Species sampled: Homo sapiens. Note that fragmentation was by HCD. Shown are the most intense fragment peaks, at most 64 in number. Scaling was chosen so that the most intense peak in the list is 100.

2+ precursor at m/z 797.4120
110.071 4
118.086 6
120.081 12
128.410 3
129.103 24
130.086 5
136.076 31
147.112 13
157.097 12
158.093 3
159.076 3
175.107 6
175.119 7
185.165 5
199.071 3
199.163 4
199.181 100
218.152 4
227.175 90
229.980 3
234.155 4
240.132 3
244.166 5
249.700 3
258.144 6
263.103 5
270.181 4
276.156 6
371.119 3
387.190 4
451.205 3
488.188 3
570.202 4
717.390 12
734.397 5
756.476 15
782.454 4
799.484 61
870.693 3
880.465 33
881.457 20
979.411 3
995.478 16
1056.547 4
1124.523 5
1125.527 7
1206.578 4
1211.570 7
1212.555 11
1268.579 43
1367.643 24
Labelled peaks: y(1) (118.086), immonium Y (136.076), y(2)-H2O (157.097), int. TG (159.076), y(2) (175.107), a(2) (199.181), b(2) (227.175), y(3)-H2O (258.144), int. LVG (270.181), y(3) (276.156), int. DLTG (387.190), y(7) (717.390), y(8) (880.465), y(9) (995.478), y(10) (1124.523), y(11) (1211.570), y(12) (1268.579), y(13) (1367.643)
Peptide matches:
1. LLVGSEDYGRDLTGV (99%)
Mods: none | Formula: C69H112N18O25 | Theoretical neutral mass: 1592.8046 Da | Mass error: +3.0 ppm | Measured neutral mass: 1592.809 Da